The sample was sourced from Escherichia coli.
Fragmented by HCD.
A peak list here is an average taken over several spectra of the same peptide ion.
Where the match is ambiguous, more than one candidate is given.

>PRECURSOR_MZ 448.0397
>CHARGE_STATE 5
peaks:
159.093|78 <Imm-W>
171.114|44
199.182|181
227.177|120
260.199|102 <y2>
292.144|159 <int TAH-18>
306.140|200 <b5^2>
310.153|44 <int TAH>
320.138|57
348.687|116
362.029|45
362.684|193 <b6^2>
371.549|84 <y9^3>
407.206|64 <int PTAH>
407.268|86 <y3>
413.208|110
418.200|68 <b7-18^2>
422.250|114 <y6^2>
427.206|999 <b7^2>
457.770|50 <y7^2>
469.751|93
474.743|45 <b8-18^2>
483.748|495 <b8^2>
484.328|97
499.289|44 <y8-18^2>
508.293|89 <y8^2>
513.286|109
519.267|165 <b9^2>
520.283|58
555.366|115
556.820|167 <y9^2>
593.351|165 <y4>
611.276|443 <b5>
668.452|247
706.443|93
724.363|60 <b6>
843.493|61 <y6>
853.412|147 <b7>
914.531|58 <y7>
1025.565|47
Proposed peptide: ERMGHIELASPTAHIWFLK, 0.99
Modifications: none; Monoisotopic mass: 2235.1623 Da; Explained intensity: 73%; Bonds covered: 12 of 18; Organism: Escherichia coli; Stretches of unproven order: E1-H5, H14-I15, L18-K19